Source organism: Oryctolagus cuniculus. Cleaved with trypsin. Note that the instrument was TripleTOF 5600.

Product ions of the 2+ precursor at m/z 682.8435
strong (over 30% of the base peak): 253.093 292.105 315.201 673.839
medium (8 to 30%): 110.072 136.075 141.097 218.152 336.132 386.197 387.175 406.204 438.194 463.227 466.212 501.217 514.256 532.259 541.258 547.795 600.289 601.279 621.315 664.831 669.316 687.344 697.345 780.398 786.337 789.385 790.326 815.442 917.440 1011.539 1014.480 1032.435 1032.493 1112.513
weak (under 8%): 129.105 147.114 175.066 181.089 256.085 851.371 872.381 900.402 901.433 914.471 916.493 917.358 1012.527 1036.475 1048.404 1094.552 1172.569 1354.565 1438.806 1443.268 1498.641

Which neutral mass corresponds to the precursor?
1363.672 Da. Working: subtract the proton mass 1.00728 from the m/z, then multiply by 2.

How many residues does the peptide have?
12 residues.

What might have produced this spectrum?
* DHTPVKEQDPAK | confident, 98%

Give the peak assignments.
110.072,imm. H
129.105,y1-H2O
147.114,y1
218.152,y2
253.093,b2
315.201,y3
336.132,b3-H2O
532.259,b5-H2O
541.258,y5-NH3
547.795,y10-H2O(2+)
601.279,b11-NH3(2+)
669.316,y6-H2O
673.839,parent-H2O(2+)
687.344,y6
789.385,b7-H2O
815.442,y7
917.440,b8-H2O
1011.539,y9
1032.493,b9-H2O